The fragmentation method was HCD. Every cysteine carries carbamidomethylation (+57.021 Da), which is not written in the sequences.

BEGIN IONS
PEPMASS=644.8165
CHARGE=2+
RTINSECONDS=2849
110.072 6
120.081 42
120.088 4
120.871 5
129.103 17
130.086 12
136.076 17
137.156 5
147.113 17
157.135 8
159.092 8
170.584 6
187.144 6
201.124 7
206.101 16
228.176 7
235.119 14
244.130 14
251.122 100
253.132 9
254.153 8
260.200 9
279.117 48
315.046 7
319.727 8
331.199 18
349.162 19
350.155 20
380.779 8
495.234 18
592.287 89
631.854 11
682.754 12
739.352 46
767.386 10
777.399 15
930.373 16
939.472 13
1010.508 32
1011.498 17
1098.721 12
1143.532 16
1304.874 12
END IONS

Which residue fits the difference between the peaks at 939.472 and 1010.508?
The match is alanine (A): gap 71.036, residue mass 71.037.

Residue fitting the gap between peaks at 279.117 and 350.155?
Gap: 71.038 | Match: alanine (A) | Residue mass: 71.037

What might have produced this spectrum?
MFASLFPHNPQ (strong)

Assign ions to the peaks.
110.07  Imm-H
120.08  Imm-F
201.12  int(SL)
235.12  int(PH)
244.13  y2+
251.12  a2+
279.12  b2+
349.16  int(PHN)
350.16  b3+
495.23  y4+
592.29  y5+
739.35  y6+
939.47  y8+
1010.51  y9+

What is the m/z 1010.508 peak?
The ion observed at m/z 1010.508 is y9+. It represents the last 9 residues (ASLFPHNPQ), charge 1+.